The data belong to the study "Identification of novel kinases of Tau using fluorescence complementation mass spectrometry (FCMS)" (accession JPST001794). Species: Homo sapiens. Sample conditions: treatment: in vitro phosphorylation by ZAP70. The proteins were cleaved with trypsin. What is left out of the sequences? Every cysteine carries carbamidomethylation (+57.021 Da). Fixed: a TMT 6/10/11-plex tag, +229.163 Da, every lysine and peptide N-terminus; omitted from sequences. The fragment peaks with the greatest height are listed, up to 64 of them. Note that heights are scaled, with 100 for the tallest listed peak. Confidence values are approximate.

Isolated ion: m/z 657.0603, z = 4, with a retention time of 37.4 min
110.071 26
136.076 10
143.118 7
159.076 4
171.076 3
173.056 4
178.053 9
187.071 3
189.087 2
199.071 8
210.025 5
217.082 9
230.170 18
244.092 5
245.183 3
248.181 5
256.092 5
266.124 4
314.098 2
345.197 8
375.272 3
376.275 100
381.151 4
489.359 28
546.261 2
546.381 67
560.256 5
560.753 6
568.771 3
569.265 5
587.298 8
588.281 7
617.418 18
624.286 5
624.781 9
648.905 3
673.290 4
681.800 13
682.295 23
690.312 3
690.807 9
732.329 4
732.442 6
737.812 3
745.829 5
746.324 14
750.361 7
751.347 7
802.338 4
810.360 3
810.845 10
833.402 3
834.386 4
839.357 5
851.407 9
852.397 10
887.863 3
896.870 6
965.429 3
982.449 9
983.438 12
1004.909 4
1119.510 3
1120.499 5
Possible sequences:
1. DQGGYTMHQDQ[+0.9840]EGDTDAGLK - about even, 55%
2. DQGGYTMHQ[+0.9840]DQEGDTDAGLK - less likely, 25%
3. DQ[+0.9840]GGYTMHQDQEGDTDAGLK - less likely, 10%
Positional isomers that this scan does not fully resolve.
Taxon: Homo sapiens
Peaks accounted for, assuming the first: Imm-H at 110.07, Imm-Y at 136.08, EG-CO internal at 159.08, GD internal at 173.06, EG internal at 187.07, DT-CO internal at 189.09, DT-H2O internal at 199.07, DT internal at 217.08, tag ion at 230.17, QD internal at 244.09, y2^2 at 245.18, HQ internal at 266.12, b1 at 345.20, y1 at 376.28, HQD internal at 381.15, y2 at 489.36, y3 at 546.38, b8^2 at 560.26, b8^2+i at 560.75, b4 at 587.30, y4 at 617.42, b9^2 at 624.29, b10-NH3^2 at 673.29, b10^2 at 681.80, y5 at 732.44, b11-NH3^2 at 737.81, b11^2 at 746.32, b5 at 750.36, b12^2 at 810.85, b6-H2O at 833.40, b6-NH3 at 834.39, b13^2 at 839.36, b6 at 851.41, b14-H2O^2 at 887.86, b14^2 at 896.87, b7-NH3 at 965.43, b7 at 982.45, b16^2 at 1004.91, b8 at 1119.51